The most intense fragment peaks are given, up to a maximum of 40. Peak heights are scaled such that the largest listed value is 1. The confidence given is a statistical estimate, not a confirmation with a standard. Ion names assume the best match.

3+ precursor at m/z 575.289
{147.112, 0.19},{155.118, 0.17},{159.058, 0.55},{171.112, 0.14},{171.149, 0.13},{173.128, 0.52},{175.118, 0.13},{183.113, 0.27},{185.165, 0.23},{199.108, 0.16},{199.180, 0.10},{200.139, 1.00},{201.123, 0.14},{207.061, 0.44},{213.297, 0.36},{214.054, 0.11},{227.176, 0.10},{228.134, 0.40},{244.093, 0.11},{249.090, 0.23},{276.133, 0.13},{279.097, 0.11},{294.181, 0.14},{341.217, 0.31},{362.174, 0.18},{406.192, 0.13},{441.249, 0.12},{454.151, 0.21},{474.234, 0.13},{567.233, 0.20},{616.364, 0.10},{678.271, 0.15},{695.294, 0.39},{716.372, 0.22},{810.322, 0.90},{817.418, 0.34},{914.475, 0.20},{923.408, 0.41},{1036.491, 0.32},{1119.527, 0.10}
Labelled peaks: 200.139 = a2+, 810.322 = y6+, 173.128 = internal-VT-CO, 923.408 = y7+, 228.134 = b2+, 695.294 = y5+, 1036.491 = y8+, 341.217 = b3+, 183.113 = internal-VT-H2O, 249.090 = internal-TM(+15.99), 454.151 = y3+, 567.233 = y4+, 362.174 = internal-TM(+15.99)L, 678.271 = y5-NH3+, 201.123 = internal-VT, 175.118 = y1+, 244.093 = internal-DQ, 199.180 = internal-LL-CO, 227.176 = internal-LL, 1119.527 = y9-CH4SO+
Sequence: NLLVTM(+15.99)LIDQLC(+119.00)GR
Confidence: good
Monoisotopic mass: 1722.8467 Da
Matched intensity: 60%
Cleavages seen: 9 of 13
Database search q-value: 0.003
Protein match: Acetyl-CoA carboxylase 1 (ACACA, Q13085)
Position in protein: 1038-1051
Protein's organism: Homo sapiens
Precursor neutral mass: 1722.845 Da
Order not fixed by the main ion series: N1-L2, V4-M6, C12-G13

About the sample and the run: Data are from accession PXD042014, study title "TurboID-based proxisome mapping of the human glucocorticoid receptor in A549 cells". The sample derives from Homo sapiens. Sample conditions: strain: A549; material: cells; extract: streptavidin pull-down of biotinylated proteins. Protease: trypsin. The instrument was Q Exactive HF, and the fragmentation method was HCD.